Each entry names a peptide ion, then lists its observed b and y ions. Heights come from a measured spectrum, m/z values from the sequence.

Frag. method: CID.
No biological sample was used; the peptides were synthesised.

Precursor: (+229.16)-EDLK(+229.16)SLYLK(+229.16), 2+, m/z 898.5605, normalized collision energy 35
(359.213, 5.0) <b1>
(376.276, 21.0) <y1>
(472.794, 3.0) <b4(2+)>
(474.240, 23.0) <b2>
(489.360, 12.0) <y2>
(516.310, 1.0) <b5(2+)>
(572.853, 5.0) <b6(2+)>
(587.324, 6.0) <b3>
(605.402, 4.0) <y6(2+)>
(652.423, 21.0) <y3>
(654.384, 12.0) <b7(2+)>
(661.944, 100.0) <y7(2+)>
(710.926, 10.0) <b8(2+)>
(719.458, 37.0) <y8(2+)>
(765.507, 8.0) <y4>
(852.539, 25.0) <y5>
(944.582, 15.0) <b4>
(1031.614, 7.0) <b5>
(1144.698, 11.0) <b6>
(1209.797, 7.0) <y6>
(1307.761, 17.0) <b7>
(1322.881, 15.0) <y7>
(1420.845, 16.0) <b8>
(1437.908, 6.0) <y8>

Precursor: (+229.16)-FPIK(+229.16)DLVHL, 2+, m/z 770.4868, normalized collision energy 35
(269.161, 11.0) <y2>
(368.229, 2.0) <y3>
(377.239, 31.0) <b1>
(472.820, 2.0) <b4(2+)>
(481.313, 10.0) <y4>
(530.334, 31.0) <b5(2+)>
(582.371, 14.0) <y8(2+)>
(587.375, 30.0) <b3>
(596.340, 3.0) <y5>
(636.410, 75.0) <b7(2+)>
(704.939, 100.0) <b8(2+)>
(944.633, 3.0) <b4>
(953.598, 2.0) <y6>
(1059.660, 22.0) <b5>
(1163.735, 33.0) <y8>
(1172.744, 7.0) <b6>
(1271.813, 32.0) <b7>

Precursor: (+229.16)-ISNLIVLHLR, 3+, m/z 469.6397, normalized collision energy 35
(175.119, 3.0) <y1>
(213.135, 9.0) <y3(2+)>
(269.677, 11.0) <y4(2+)>
(288.203, 10.0) <y2>
(319.211, 18.0) <y5(2+)>
(343.254, 2.0) <b1>
(375.753, 11.0) <y6(2+)>
(425.262, 45.0) <y3>
(430.286, 1.0) <b2>
(432.295, 2.0) <y7(2+)>
(538.346, 54.0) <y4>
(544.329, 33.0) <b3>
(560.358, 6.0) <b8(2+)>
(616.900, 4.0) <b9(2+)>
(637.414, 100.0) <y5>
(657.413, 91.0) <b4>
(750.498, 10.0) <y6>
(770.497, 30.0) <b5>
(869.566, 9.0) <b6>
(982.650, 2.0) <b7>

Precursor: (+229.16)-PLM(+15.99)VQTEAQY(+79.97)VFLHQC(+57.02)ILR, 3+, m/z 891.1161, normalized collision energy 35
(288.203, 6.0) <y2>
(327.223, 2.0) <b1>
(345.192, 2.0) <y5(2+)>
(401.287, 5.0) <y3>
(413.721, 18.0) <y6(2+)>
(440.307, 9.0) <b2>
(470.263, 11.0) <y7(2+)>
(543.797, 11.0) <y8(2+)>
(561.318, 26.0) <y4>
(587.342, 16.0) <b3>
(593.332, 12.0) <y9(2+)>
(686.411, 19.0) <b4>
(689.376, 50.0) <y5>
(714.846, 16.0) <y10(2+)>
(778.876, 12.0) <y11(2+)>
(814.469, 71.0) <b5>
(826.435, 100.0) <y6>
(878.916, 52.0) <y13(2+)>
(915.517, 12.0) <b6>
(929.440, 13.0) <y14(2+)>
(939.519, 41.0) <y7>
(991.986, 11.0) <b14(2+)>
(993.469, 7.0) <y15(2+)>
(1043.003, 9.0) <y16(2+)>
(1044.560, 35.0) <b7>
(1056.015, 29.0) <b15(2+)>
(1086.588, 71.0) <y8>
(1115.597, 36.0) <b8>
(1116.521, 21.0) <y17(2+)>
(1136.031, 11.0) <b16(2+)>
(1173.063, 4.0) <y18(2+)>
(1185.656, 20.0) <y9>
(1192.573, 21.0) <b17(2+)>
(1243.655, 14.0) <b9>
(1249.115, 39.0) <b18(2+)>
(1428.686, 10.0) <y10>
(1486.685, 4.0) <b10>
(1556.744, 3.0) <y11>
(1585.753, 3.0) <b11>
(1627.781, 3.0) <y12>
(1732.822, 2.0) <b12>
(1845.906, 7.0) <b13>

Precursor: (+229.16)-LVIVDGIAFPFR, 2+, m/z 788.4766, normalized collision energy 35
(343.254, 18.0) <b1>
(419.240, 5.0) <y3>
(442.323, 27.0) <b2>
(555.407, 27.0) <b3>
(566.309, 5.0) <y4>
(637.346, 3.0) <y5>
(654.475, 21.0) <b4>
(750.430, 2.0) <y6>
(769.502, 80.0) <b5>
(807.451, 100.0) <y7>
(826.524, 4.0) <b6>
(922.478, 32.0) <y8>
(939.608, 5.0) <b7>
(1010.645, 9.0) <b8>
(1021.547, 23.0) <y9>
(1134.631, 23.0) <y10>
(1157.713, 14.0) <b9>
(1233.699, 23.0) <y11>
(1401.834, 3.0) <b11>

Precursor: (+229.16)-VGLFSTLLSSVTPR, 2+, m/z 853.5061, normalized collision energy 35
(272.172, 6.0) <y2>
(329.239, 27.0) <b1>
(373.219, 8.0) <y3>
(386.260, 43.0) <b2>
(472.288, 9.0) <y4>
(499.344, 56.0) <b3>
(530.803, 8.0) <y10(2+)>
(559.320, 12.0) <y5>
(646.352, 62.0) <y6>
(660.880, 2.0) <y12(2+)>
(733.445, 23.0) <b5>
(759.436, 30.0) <y7>
(834.492, 25.0) <b6>
(872.520, 18.0) <y8>
(947.576, 43.0) <b7>
(973.568, 29.0) <y9>
(1060.600, 100.0) <y10>
(1147.692, 15.0) <b9>
(1207.668, 77.0) <y11>
(1234.724, 5.0) <b10>
(1320.752, 16.0) <y12>
(1333.793, 12.0) <b11>
(1377.774, 83.0) <y13>
(1434.841, 17.0) <b12>
(1531.893, 4.0) <b13>

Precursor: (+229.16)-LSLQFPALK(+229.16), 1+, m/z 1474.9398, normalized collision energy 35
(430.286, 5.0) <b2>
(489.360, 10.0) <y2>
(543.370, 9.0) <b3>
(560.397, 4.0) <y3>
(657.450, 100.0) <y4>
(671.429, 49.0) <b4>
(804.518, 49.0) <y5>
(818.497, 89.0) <b5>
(915.550, 23.0) <b6>
(932.577, 15.0) <y6>
(986.587, 52.0) <b7>
(1045.661, 17.0) <y7>
(1099.671, 84.0) <b8>
(1132.693, 41.0) <y8>

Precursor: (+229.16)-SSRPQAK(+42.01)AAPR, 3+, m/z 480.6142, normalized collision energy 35
(175.119, 16.0) <y1>
(272.172, 11.0) <y2>
(280.671, 22.0) <b3(2+)>
(292.679, 5.0) <y5(2+)>
(317.202, 8.0) <b1>
(328.198, 5.0) <y6(2+)>
(329.198, 4.0) <b4(2+)>
(343.209, 16.0) <y3>
(392.227, 2.0) <y7(2+)>
(393.227, 8.0) <b5(2+)>
(404.234, 9.0) <b2>
(414.246, 46.0) <y4>
(428.746, 7.0) <b6(2+)>
(440.754, 12.0) <y8(2+)>
(513.798, 16.0) <b7(2+)>
(518.804, 14.0) <y9(2+)>
(549.317, 81.0) <b8(2+)>
(560.335, 8.0) <b3>
(562.320, 18.0) <y10(2+)>
(584.352, 100.0) <y5>
(633.362, 31.0) <b10(2+)>
(655.389, 28.0) <y6>
(657.388, 12.0) <b4>
(783.447, 4.0) <y7>
(785.447, 2.0) <b5>
(856.484, 10.0) <b6>
(880.500, 17.0) <y8>

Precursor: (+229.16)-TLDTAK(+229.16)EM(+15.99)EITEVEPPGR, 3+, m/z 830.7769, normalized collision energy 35
(426.246, 70.6) <y4>
(544.839, 5.9) <b6(2+)>
(559.329, 35.3) <b3>
(609.361, 17.7) <b7(2+)>
(654.357, 11.8) <y6>
(682.878, 5.9) <b8(2+)>
(747.400, 11.8) <b9(2+)>
(803.942, 35.3) <b10(2+)>
(884.447, 11.8) <y8>
(918.987, 23.5) <b12(2+)>
(966.501, 29.4) <y15(2+)>
(968.521, 17.7) <b13(2+)>
(997.531, 5.9) <y9>
(1024.014, 11.8) <y16(2+)>
(1033.042, 100.0) <b14(2+)>
(1126.574, 5.9) <y10>

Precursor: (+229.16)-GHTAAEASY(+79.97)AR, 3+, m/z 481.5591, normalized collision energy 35
(175.119, 4.0) <y1>
(212.629, 9.0) <b2(2+)>
(246.156, 6.0) <y2>
(263.153, 22.0) <b3(2+)>
(287.192, 2.0) <b1>
(288.613, 8.0) <y4(2+)>
(298.671, 42.0) <b4(2+)>
(324.131, 4.0) <y5(2+)>
(334.190, 42.0) <b5(2+)>
(388.652, 3.0) <y6(2+)>
(398.711, 100.0) <b6(2+)>
(424.251, 29.0) <b2>
(434.230, 76.0) <b7(2+)>
(459.689, 25.0) <y8(2+)>
(489.186, 13.0) <y3>
(510.213, 10.0) <y9(2+)>
(525.298, 5.0) <b3>
(576.218, 59.0) <y4>
(596.335, 14.0) <b4>
(599.261, 4.0) <b9(2+)>
(634.779, 5.0) <b10(2+)>
(647.255, 64.0) <y5>
(667.372, 8.0) <b5>
(776.297, 13.0) <y6>
(796.415, 3.0) <b6>
(847.335, 36.0) <y7>
(918.372, 2.0) <y8>

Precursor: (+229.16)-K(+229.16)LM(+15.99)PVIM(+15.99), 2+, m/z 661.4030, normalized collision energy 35
(279.137, 4.8) <y2>
(475.258, 14.3) <y4>
(522.338, 42.8) <b5(2+)>
(578.880, 100.0) <b6(2+)>
(587.428, 4.8) <b1>
(847.548, 19.0) <b3>
(1043.669, 4.8) <b5>

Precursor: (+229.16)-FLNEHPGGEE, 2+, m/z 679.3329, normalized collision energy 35
(313.132, 2.0) <y6(2+)>
(377.239, 2.0) <b1>
(391.146, 2.0) <y4>
(435.737, 10.0) <b5(2+)>
(484.264, 2.0) <b6(2+)>
(488.199, 81.0) <y5>
(490.323, 3.0) <b2>
(512.774, 8.0) <b7(2+)>
(541.285, 12.0) <b8(2+)>
(604.366, 4.0) <b3>
(605.806, 48.0) <b9(2+)>
(625.258, 3.0) <y6>
(733.408, 19.0) <b4>
(868.343, 1.0) <y8>
(870.467, 100.0) <b5>
(981.427, 2.0) <y9>